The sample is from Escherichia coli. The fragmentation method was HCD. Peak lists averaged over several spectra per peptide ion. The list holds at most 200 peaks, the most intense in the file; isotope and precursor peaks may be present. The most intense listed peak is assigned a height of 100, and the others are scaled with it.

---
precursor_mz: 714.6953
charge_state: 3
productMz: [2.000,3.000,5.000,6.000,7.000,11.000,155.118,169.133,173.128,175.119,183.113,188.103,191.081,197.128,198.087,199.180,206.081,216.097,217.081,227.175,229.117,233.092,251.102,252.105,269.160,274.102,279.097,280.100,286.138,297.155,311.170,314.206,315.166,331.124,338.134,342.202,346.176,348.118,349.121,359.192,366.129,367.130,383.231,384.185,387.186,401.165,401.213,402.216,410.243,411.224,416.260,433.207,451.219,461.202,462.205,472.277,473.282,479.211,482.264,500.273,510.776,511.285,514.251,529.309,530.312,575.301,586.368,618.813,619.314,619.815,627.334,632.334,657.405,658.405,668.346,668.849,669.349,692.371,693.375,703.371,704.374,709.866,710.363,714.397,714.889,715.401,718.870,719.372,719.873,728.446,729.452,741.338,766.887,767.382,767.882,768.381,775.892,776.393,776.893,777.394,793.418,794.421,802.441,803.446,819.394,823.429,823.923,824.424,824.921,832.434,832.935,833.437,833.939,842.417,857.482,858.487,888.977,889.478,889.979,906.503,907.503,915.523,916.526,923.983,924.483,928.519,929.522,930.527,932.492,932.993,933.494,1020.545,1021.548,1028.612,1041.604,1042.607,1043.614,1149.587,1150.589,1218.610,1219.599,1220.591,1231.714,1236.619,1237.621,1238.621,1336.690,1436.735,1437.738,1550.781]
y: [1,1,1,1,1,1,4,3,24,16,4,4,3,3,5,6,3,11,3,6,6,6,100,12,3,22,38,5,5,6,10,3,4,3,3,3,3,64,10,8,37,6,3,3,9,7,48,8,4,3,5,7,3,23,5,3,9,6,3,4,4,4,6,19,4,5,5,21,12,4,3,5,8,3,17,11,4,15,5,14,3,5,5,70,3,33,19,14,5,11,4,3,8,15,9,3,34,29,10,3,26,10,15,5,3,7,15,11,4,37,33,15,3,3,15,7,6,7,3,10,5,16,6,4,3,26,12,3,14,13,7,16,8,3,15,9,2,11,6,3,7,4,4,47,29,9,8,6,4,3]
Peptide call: DYSILNTVSENLTYKPER
Chance of being right: 0.99
Modified residues: none; Molecular formula: C94H148N24O33; Explained intensity: 64%; Species: Escherichia coli
Assigned peaks: y1 (175.119), int. NT-CO (188.103), int. NT-H2O (198.087), int. IL-CO (199.180), int. NT (216.097), int. SE (217.081), int. IL (227.175), a2 (251.102), a2 13C (252.105), b2 (279.097), b2 13C (280.100), int. NTV-H2O (297.155), int. SIL (314.206), int. NTV (315.166), int. SEN (331.124), a3 (338.134), b3-H2O (348.118), b3-H2O 13C (349.121), b3 (366.129), b3 13C (367.130), y3-NH3 (384.185), y3 (401.213), y3 13C (402.216), a4 (451.219), b4-H2O (461.202), b4-H2O 13C (462.205), b4 (479.211), y8 2+ (510.776), y8 2+ 13C (511.285), y4 (529.309), y4 13C (530.312), y9 2+ (575.301), y10 2+ (618.813), y10 2+ 13C (619.314), y10 2+ 13C2 (619.815), y11 2+ (668.346), y11 2+ 13C (668.849), y11 2+ 13C2 (669.349), y5 (692.371), y5 13C (693.375), y12-H2O 2+ (709.866), y12-NH3 2+ (710.363), y12 2+ (718.870), y12 2+ 13C (719.372), y12 2+ 13C2 (719.873), y13-H2O 2+ (766.887), y13-NH3 2+ (767.382), y13-NH3 2+ 13C (767.882), y13-NH3 2+ 13C2 (768.381), y13 2+ (775.892), y13 2+ 13C (776.393), y13 2+ 13C2 (776.893), y13 2+ 13C3 (777.394), y6 (793.418), y6 13C (794.421), y14-H2O 2+ (823.429), y14-NH3 2+ (823.923), y14-NH3 2+ 13C (824.424), y14-NH3 2+ 13C2 (824.921), y14 2+ (832.434), y14 2+ 13C (832.935), y14 2+ 13C2 (833.437), y14 2+ 13C3 (833.939), y15 2+ (888.977), y7-NH3 (889.478), y7 (906.503), y7 13C (907.503), y16-NH3 2+ (923.983), y16-NH3 2+ 13C (924.483), y16 2+ (932.492), y16 2+ 13C (932.993), y16 2+ 13C2 (933.494), y8 (1020.545), y8 13C (1021.548), y9 (1149.587), y9 13C (1150.589), y10-H2O (1218.610), y10-NH3 (1219.599), y10-NH3 13C (1220.591), y12 (1436.735), y12 13C (1437.738), y13 (1550.781)